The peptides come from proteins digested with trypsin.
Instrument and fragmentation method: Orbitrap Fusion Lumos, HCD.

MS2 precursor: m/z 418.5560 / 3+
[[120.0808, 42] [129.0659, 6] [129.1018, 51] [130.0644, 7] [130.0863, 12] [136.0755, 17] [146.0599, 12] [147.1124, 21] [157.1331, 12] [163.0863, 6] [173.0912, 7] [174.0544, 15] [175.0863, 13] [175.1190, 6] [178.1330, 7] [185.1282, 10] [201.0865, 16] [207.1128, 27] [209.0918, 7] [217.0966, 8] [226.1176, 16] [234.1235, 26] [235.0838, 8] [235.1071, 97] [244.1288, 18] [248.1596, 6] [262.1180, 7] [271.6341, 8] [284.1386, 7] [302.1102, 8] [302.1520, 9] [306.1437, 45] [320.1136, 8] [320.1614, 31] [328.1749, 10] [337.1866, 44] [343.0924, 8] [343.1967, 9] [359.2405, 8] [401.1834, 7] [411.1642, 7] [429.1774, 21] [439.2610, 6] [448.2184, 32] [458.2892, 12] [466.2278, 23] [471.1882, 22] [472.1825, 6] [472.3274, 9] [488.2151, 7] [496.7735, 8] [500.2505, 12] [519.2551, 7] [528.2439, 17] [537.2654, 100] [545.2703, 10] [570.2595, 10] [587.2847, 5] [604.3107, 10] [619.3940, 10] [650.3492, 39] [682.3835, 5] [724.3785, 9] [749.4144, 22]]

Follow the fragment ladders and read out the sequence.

Precursor record: m/z 418.5560 | charge 3+ | neutral mass 1252.646 Da.

The y ions, taken from the C-terminus, build up from water plus a proton (19.018):
y1 147.1124: +128.0946 = K
y2 337.1866: +190.0742 = W(+3.99)
y3 466.2278: +129.0412 = E
y4 537.2654: +71.0376 = A
y5 650.3492: +113.0838 = L/I
y6 749.4144: +99.0652 = V
Difference between MH+ and the last y ion: 504.24 = a stretch that the mass alone does not identify

b ladder from the N-terminus, baseline proton = 1.007:
b2 262.1180: +261.1107 = maybe F + N; order not shown
b? 604.3107: +342.1927 = maybe R + W; order not shown

Given the precursor mass, the b ion at 262.1180 and the y ion at 749.4144 break bonds that are 243.13 apart: maybe D + K, or R + S; order not shown

Result: (261.1107 Da)(243.13 Da)VLAEW[Trp->Kynurenin]K, incomplete where a mass is shown. L = Leu or Ile.

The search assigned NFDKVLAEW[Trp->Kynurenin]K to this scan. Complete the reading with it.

The gap of 261.1107 is NF, calculated 261.111.
The gap of 243.13 is DK, calculated 243.122.
Peptide mass: 1252.645 Da (calculated).

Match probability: 90%
Marked peaks: 147.1124 = y_1, 337.1866 = y_2, 466.2278 = y_3, 537.2654 = y_4, 650.3492 = y_5, 749.4144 = y_6, 439.2610 = y_7(2+), 496.7735 = y_8(2+), 262.1180 = b_2, 604.3107 = b_5, 129.1018 = y_1-18, 130.0863 = y_1-17, 320.1614 = y_2-17, 448.2184 = y_3-18, 519.2551 = y_4-18, 488.2151 = b_4-17, 587.2847 = b_5-17, 545.2703 = b_9-18(2+), 234.1235 = a_2, 157.1331 = internal LA-28, 173.0912 = internal AE-28, 185.1282 = internal LA, 201.0865 = internal AE, 244.1288 = internal DK, 343.1967 = internal DKV, 120.0808 = Imm-F